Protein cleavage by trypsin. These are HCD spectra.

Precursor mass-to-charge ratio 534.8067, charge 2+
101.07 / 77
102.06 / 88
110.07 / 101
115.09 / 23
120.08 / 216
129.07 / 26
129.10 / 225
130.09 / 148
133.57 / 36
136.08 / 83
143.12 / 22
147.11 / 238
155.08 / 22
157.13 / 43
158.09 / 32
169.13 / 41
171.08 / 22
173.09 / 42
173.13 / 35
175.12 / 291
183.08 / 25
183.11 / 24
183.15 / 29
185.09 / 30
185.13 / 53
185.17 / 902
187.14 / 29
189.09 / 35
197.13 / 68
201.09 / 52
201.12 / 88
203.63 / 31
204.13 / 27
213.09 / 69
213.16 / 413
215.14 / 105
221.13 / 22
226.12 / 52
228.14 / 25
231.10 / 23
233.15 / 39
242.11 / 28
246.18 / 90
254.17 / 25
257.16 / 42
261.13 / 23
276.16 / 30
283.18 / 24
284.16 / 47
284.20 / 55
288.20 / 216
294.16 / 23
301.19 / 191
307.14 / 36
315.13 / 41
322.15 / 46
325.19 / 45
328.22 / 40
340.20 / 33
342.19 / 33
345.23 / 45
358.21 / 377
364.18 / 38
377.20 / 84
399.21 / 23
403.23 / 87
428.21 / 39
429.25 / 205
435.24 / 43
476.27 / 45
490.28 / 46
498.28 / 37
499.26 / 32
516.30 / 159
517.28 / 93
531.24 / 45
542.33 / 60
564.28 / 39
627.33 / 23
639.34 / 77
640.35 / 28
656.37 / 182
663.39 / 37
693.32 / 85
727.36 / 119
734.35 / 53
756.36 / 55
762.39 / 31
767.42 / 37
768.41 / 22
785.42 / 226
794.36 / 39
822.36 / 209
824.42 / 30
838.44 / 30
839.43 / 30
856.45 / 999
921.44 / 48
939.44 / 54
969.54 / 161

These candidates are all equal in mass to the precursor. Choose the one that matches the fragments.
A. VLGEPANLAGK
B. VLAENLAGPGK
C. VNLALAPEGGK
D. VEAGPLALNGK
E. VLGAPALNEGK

B, i.e. VLAENLAGPGK. Matched ions (b and y): 5 for A, 12 for B, 3 for C, 3 for D and 5 for E.

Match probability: 99%
Labelled peaks:
  101.07 internal AG-CO
  102.06 E immonium
  129.07 internal AG
  129.10 y1-H2O
  130.09 y1-NH3
  147.11 y1
  155.08 internal GP
  173.09 internal AE-CO
  183.08 internal AE-H2O
  185.17 a2
  201.09 internal AE
  204.13 y2
  213.16 b2
  226.12 internal AGP
  228.14 internal NL
  283.18 y3-H2O
  284.16 y3-NH3
  284.20 b3
  301.19 y3
  315.13 internal AEN
  340.20 y4-H2O
  358.21 y4
  428.21 internal LAEN
  429.25 y5
  542.33 y6
  656.37 y7
  785.42 y8
  838.44 y9-H2O
  839.43 y9-NH3
  856.45 y9
  969.54 y10